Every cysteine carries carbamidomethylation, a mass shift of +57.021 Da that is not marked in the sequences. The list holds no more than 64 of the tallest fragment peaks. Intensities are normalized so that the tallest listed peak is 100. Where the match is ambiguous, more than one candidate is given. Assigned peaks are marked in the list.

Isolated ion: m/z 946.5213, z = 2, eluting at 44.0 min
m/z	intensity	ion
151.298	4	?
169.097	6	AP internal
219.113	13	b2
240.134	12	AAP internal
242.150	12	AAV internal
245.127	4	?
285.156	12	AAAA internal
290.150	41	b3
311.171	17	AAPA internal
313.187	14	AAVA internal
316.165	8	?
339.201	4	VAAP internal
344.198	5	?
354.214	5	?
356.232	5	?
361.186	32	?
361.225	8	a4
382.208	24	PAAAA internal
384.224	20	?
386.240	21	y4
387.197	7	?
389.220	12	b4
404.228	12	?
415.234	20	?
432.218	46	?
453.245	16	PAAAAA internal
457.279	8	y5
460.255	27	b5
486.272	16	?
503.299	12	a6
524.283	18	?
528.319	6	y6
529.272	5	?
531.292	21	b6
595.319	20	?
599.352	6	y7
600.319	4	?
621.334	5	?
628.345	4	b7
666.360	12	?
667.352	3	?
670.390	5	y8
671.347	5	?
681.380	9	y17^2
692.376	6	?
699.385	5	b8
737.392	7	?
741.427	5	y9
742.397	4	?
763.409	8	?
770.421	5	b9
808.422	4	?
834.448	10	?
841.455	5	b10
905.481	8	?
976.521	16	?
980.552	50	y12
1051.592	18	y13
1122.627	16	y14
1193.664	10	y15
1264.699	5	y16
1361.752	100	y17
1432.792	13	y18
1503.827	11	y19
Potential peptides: {"FAAVAAPAAAAPAAAAAAAPAAK": "confident, 99%"}
Modifications: none | Molecular formula: C86H138N24O24 | Monoisotopic mass: 1891.0316 Da | Bonds covered: 16 of 22 | Observed mass: 1891.028 Da | Order not shown by the fragments: F1-A2, P12-A14, P20-K23

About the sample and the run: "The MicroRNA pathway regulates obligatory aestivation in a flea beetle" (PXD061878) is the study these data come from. In terms of species, the sample is from Psylliodes chrysocephalus. Sample conditions: material: whole body, adult females (pool of 4). Enzyme used for proteolysis: trypsin. Setup: Q Exactive, HCD.